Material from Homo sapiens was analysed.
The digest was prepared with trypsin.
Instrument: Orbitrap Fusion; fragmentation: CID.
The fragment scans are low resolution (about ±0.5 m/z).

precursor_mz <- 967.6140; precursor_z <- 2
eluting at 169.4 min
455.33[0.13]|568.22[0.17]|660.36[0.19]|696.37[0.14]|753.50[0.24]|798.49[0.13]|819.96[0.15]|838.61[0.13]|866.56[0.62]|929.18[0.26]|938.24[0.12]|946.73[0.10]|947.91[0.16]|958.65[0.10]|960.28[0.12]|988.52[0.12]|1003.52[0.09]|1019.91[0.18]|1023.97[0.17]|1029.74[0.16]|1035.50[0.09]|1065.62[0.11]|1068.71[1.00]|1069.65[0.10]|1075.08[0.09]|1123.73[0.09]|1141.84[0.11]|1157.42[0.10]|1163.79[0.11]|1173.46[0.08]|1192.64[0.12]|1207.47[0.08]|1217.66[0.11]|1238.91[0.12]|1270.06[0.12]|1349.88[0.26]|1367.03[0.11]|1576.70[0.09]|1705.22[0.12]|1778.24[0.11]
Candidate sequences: {"[TMT6plex]-PQLQGIPVLVLGNK[TMT6plex]": "90%"}
Modifications: a TMT 6/10/11-plex tag on the N-terminus and a TMT 6/10/11-plex tag on K14 | Theoretical neutral mass: 1933.2130 Da | Precursor error: +0.2 ppm | Matched intensity: 50% | Backbone bonds with an ion: 6 of 13 | Residues whose order the peaks leave open: P1-Q2, P7-V10, L11-K14
Labelled peaks: y(4) (660.36), y(8) (1068.71), y(10) (1238.91), y(11) (1367.03), b(2) (455.33), b(3) (568.22), b(4) (696.37), b(5) (753.50), b(6) (866.56), y(11)-NH3 (1349.88), a(6) (838.61), p-H2O^2 (958.65), y(8) 13C (1069.65)